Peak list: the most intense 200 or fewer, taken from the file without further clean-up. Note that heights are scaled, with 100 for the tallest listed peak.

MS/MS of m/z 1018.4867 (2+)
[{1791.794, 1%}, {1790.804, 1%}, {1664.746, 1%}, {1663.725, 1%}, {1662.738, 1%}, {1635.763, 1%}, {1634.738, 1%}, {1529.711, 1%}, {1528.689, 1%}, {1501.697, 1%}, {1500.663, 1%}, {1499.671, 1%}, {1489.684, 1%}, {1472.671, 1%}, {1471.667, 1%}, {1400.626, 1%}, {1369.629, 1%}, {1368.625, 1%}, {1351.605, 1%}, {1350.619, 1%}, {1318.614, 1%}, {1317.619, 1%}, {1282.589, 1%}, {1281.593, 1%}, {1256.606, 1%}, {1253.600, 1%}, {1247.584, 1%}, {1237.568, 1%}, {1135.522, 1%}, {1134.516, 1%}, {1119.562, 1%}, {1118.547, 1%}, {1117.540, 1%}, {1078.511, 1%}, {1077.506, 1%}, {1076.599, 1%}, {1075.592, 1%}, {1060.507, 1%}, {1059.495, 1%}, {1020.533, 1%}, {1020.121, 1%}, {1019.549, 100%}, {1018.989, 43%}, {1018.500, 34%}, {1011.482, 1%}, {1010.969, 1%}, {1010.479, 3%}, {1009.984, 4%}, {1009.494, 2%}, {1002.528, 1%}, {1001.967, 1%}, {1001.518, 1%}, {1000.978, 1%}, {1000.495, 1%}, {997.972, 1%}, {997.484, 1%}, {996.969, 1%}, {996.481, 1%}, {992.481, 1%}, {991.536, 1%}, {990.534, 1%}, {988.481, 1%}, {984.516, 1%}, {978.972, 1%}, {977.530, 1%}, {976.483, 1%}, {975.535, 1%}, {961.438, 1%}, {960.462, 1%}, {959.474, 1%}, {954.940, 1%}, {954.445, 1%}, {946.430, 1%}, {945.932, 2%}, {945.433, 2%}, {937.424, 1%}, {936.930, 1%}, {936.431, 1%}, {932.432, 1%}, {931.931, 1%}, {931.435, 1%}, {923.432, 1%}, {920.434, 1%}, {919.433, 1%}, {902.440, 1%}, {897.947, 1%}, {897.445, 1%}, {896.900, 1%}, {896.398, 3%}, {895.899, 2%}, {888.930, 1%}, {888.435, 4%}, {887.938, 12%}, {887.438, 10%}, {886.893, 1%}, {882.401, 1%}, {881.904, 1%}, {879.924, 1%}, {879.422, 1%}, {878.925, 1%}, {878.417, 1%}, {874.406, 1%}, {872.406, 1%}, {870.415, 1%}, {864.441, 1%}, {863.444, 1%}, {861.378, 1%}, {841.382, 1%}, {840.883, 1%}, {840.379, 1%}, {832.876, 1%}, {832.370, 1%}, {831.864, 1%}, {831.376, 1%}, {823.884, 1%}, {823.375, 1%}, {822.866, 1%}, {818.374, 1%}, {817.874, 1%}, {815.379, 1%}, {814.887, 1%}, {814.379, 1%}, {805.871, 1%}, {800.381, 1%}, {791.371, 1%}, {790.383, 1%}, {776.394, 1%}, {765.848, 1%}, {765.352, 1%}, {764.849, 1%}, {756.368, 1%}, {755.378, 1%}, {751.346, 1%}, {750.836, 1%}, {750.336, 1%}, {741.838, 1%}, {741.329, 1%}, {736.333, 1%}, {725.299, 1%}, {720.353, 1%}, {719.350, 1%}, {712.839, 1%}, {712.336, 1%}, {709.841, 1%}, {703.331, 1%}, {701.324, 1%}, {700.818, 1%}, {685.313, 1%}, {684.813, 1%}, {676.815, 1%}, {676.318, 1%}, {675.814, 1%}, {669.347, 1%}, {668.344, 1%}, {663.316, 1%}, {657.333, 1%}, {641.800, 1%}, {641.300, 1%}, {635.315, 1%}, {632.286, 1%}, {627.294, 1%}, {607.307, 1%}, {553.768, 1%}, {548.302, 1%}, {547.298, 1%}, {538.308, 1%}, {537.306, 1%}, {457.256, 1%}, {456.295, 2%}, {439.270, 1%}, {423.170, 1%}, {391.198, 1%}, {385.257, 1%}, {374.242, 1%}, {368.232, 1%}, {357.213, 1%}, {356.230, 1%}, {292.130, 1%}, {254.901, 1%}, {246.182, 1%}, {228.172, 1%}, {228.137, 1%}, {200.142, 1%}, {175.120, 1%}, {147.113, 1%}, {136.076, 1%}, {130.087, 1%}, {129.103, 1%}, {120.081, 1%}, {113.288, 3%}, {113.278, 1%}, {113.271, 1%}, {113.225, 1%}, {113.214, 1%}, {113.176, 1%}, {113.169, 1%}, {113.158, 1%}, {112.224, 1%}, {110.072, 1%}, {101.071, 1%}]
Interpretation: FDKRGDAEGTGFSMYQVK
Posterior probability: 99%
PTMs: none; Calculated mass: 2034.9469 Da; Mass error: +5.9 ppm; Explained intensity: 27%; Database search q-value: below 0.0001; Protein match: High-affinity branched chain amino acid ABC transporter, periplasmic branched chain amino acid-binding protein (DVU_0547, Q72EN0); Protein positions: 347-364; Protein's organism: Nitratidesulfovibrio vulgaris; Order not shown by the fragments: F1-D2, G5-D6, G9-T10
Labelled peaks: 101.071: imm(Q); 120.081: imm(F); 129.103: y1-18; 130.087: y1-17; 136.076: imm(Y); 147.113: y1; 200.142: internal QV-28; 228.137: internal QV; 228.172: y2-18; 246.182: y2; 292.130: internal YQ; 356.230: y3-18; 357.213: y3-17; 374.242: y3; 391.198: b3; 423.170: internal MYQ; 457.256: internal DKRG; 537.306: y4; 538.308: y4 isotope; 547.298: b4; 548.302: b4 isotope; 632.286: b12-18^2; 641.300: b12^2; 641.800: b12^2 isotope; 668.344: y5; 669.347: y5 isotope; 675.814: b13-18^2; 676.318: b13-18^2 isotope; 676.815: b13-18^2 2nd isotope; 684.813: b13^2; 685.313: b13^2 isotope; 719.350: b6; 720.353: b6 isotope; 736.333: y14-18^2; 741.329: b14-18^2; 750.336: b14^2; 750.836: b14^2 isotope; 755.378: y6; 790.383: b7; 814.379: y15-18^2; 814.887: y15-18^2 isotope; 822.866: b15-18^2; 831.864: b15^2; 832.370: b15^2 isotope; 832.876: b15^2 2nd isotope; 878.925: y16-17^2; 879.422: y16-17^2 isotope; 879.924: y16-17^2 2nd isotope; 886.893: b16-18^2; 887.438: y16^2; 887.938: y16^2 isotope; 888.435: y16^2 2nd isotope; 888.930: y16^2 3rd isotope; 895.899: b16^2; 896.398: b16^2 isotope; 896.900: b16^2 2nd isotope; 902.440: y7; 919.433: b8; 920.434: b8 isotope; 936.431: b17-18^2; 936.930: b17-17^2; 937.424: b17-17^2 isotope; 945.433: b17^2; 945.932: b17^2 isotope; 946.430: b17^2 2nd isotope; 959.474: y8; 1009.494: precursor-18^2; 1009.984: precursor-17^2; 1010.479: precursor-17^2 isotope; 1059.495: b10-18; 1060.507: b10-18 isotope; 1077.506: b10; 1078.511: b10 isotope; 1117.540: y10; 1118.547: y10 isotope; 1134.516: b11; 1135.522: b11 isotope; 1253.600: a12; 1281.593: b12; 1282.589: b12 isotope; 1317.619: y12; 1318.614: y12 isotope; 1350.619: b13-18; 1351.605: b13-17; 1368.625: b13; 1369.629: b13 isotope; 1471.667: y14-18; 1472.671: y14-18 isotope; 1489.684: y14; 1499.671: b14; 1500.663: b14 isotope; 1634.738: a15; 1662.738: b15; 1790.804: b16; 1791.794: b16 isotope

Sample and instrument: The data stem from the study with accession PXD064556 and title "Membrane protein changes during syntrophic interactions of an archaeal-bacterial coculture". The study covers Nitratidesulfovibrio vulgaris str. Hildenborough and Methanococcus maripaludis S2. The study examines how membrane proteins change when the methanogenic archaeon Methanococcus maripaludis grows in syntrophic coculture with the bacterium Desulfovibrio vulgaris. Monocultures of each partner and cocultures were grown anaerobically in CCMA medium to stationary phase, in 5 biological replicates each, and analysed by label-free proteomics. The sample: material: whole cells; medium: CCMA medium, anaerobic, 37 °C; time: stationary phase. Digestion of the proteins employed trypsin. MS2 spectra: HCD, acquired on Orbitrap Exploris 480.